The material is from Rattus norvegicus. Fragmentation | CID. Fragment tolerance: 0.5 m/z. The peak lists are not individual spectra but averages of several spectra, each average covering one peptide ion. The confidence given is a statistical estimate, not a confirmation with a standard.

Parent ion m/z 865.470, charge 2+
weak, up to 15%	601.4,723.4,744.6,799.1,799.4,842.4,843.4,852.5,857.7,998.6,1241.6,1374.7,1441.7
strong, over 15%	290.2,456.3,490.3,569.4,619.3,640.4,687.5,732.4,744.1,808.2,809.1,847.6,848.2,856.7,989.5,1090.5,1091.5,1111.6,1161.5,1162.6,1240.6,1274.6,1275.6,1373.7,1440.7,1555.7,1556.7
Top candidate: DKLVLATEKLEAEDR - near certain
Formula: C74H128N20O27; Monoisotopic mass: 1728.9258 Da; Residues the ladder does not order: E8-K9, A12-E13
Peak assignments:
290.2 → y2
456.3 → b4
490.3 → y4
569.4 → b5
619.3 → y5
640.4 → b6
687.5 → y12(2+)
723.4 → b7-H2O
732.4 → y6
744.1 → y13(2+)
799.1 → y14-H2O(2+)
808.2 → y14(2+)
842.4 → y7-H2O
843.4 → y7-NH3
852.5 → b8-H2O
856.7 → precursor-H2O(2+)
989.5 → y8
998.6 → b9
1090.5 → y9
1091.5 → y9 iso1
1111.6 → b10
1161.5 → y10
1162.6 → y10 iso1
1240.6 → b11
1241.6 → b11 iso1
1274.6 → y11
1275.6 → y11 iso1
1373.7 → y12
1374.7 → y12 iso1
1440.7 → b13
1441.7 → b13 iso1
1555.7 → b14
1556.7 → b14 iso1